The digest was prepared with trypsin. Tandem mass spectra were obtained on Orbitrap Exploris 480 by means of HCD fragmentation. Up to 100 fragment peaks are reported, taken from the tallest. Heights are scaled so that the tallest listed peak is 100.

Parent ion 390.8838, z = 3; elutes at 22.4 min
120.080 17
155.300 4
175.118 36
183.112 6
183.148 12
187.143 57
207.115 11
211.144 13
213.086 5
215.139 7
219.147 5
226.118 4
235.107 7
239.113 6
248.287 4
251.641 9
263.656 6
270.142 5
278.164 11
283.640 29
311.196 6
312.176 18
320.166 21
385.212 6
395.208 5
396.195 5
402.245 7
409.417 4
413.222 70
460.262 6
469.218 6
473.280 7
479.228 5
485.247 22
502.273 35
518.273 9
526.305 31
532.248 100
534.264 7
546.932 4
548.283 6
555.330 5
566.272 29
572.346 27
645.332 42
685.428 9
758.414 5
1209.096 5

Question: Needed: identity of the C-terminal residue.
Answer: R = arginine.

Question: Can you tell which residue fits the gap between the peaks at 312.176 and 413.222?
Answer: A residue mass of 101.048, that of threonine (T), matches the observed gap of 101.046.

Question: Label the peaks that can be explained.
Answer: {"y(1)": 175.118, "y(2)": 312.176, "y(3)": 413.222, "y(3)²⁺": 207.115, "y(4)": 526.305, "y(4)²⁺": 263.656, "b(2)": 320.166, "b(4)": 532.248, "b(5)": 645.332, "b(6)": 758.414, "y(3)-H2O": 395.208, "y(3)-NH3": 396.195, "y(5)-H2O²⁺": 311.196, "int(LT-CO)": 187.143, "int(PD)": 213.086, "int(LT)": 215.139, "int(TH)": 239.113}

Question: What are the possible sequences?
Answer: RYPDLLTHR - near certain

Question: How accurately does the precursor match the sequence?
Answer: The m/z should be 390.8841 in theory, so the error is -0.8 ppm.

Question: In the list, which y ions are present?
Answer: y1, y2, y3 and y4.